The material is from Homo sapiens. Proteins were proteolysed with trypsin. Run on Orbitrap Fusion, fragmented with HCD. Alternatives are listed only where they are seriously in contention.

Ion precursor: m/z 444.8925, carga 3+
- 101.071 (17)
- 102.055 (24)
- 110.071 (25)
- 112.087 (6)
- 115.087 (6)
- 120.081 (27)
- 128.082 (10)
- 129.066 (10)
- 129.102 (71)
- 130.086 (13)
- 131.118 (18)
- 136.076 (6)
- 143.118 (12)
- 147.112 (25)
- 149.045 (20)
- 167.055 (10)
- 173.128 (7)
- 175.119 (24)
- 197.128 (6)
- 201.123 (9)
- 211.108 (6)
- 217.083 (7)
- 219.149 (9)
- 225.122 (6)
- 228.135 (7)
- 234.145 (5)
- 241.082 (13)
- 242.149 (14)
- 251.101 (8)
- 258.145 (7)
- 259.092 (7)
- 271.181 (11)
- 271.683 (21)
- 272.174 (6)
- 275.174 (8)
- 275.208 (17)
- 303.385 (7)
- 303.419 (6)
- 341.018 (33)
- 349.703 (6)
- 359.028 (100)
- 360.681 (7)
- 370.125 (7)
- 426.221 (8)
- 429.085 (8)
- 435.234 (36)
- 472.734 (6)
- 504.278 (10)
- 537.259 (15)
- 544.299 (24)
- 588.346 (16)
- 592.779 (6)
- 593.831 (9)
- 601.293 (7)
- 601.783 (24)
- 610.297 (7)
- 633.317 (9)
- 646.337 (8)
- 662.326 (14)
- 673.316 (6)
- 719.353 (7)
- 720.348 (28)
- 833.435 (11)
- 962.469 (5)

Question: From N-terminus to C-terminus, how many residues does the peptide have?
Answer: Peptide length = 11 residues.

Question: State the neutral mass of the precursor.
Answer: The expression (m/z − 1.00728) × 3 evaluates to 1331.656 Da.

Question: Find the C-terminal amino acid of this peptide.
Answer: The residue is lysine (K).

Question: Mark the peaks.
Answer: 101.071 immonium Q, 102.055 immonium E, 129.102 y1-H2O, 130.086 y1-NH3, 147.112 y1, 225.122 b2-NH3, 242.149 b2, 275.208 y2, 360.681 y6(2+), 472.734 y8-H2O(2+), 504.278 y4, 537.259 y9-H2O(2+), 601.293 y10-H2O(2+), 601.783 y10-NH3(2+), 610.297 y10(2+), 633.317 y5, 720.348 y6, 833.435 y7, 962.469 y8

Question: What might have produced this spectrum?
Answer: LQEELSENDKK
P(correct): 99%

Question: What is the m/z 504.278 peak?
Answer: Identity of m/z 504.278: y4 - the last 4 residues (NDKK), charge 1+.

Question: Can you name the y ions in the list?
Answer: y1, y2, y4, y5, y6, y7, y8 and y10.

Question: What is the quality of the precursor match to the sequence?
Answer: From the calculated m/z, 444.8929, an error of -0.9 ppm follows.